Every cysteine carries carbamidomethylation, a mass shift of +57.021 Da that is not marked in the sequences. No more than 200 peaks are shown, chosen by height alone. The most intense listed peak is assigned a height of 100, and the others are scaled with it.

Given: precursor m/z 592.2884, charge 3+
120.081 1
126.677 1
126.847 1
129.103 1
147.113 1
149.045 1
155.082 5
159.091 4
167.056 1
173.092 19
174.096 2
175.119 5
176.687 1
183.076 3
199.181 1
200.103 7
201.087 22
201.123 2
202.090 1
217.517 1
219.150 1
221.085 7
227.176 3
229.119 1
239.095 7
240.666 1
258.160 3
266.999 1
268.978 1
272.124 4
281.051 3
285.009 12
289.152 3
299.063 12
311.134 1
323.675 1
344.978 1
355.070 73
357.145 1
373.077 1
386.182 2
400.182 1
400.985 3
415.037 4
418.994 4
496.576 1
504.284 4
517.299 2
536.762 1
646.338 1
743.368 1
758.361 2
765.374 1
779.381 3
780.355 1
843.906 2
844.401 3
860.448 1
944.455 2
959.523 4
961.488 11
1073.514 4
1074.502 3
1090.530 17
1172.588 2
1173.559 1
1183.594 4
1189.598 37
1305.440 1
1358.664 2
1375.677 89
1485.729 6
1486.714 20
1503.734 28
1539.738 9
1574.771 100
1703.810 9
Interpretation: AEAQWVESVEEWRR
Posterior probability: 99%
Mods: none; Chemical formula: C78H115N23O25; Monoisotopic mass: 1773.8434 Da; Error: -0.0 ppm; Intensity explained: 68%; Bond coverage: 10 of 13; Observed mass: 1773.843 Da
Peak assignments:
ion	m/z
y1	175.119
y3	517.299
y4	646.338
y4(2+)	323.675
y7	961.488
y8	1090.530
y9	1189.598
y10	1375.677
y11	1503.734
y12	1574.771
y13	1703.810
b2	201.087
b3	272.124
b4	400.182
y5-NH3	758.361
y7-NH3	944.455
y8-H2O(2+)	536.762
y11-H2O	1485.729
y11-NH3	1486.714
y11-H2O(2+)	743.368
y12-NH3(2+)	779.381
b2-H2O	183.076
a2	173.092
int. AQ	200.103
int. VE-CO	201.123
int. VE	229.119
int. AQW	386.182
W immonium	159.091
a2 isotope	174.096
b2 isotope	202.090

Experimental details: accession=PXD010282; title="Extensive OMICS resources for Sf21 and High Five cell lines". Species in the dataset: Spodoptera frugiperda and Trichoplusia ni. Experimental condition: strain: High Five; material: cells; extract: tryptic peptides, high pH reversed-phase prefractionated; method: MaxQuant Andromeda peak list, HCD FTMS. Digestion was done with trypsin. Processing: isotope clusters collapsed and converted to charge 1; other peaks left as measured.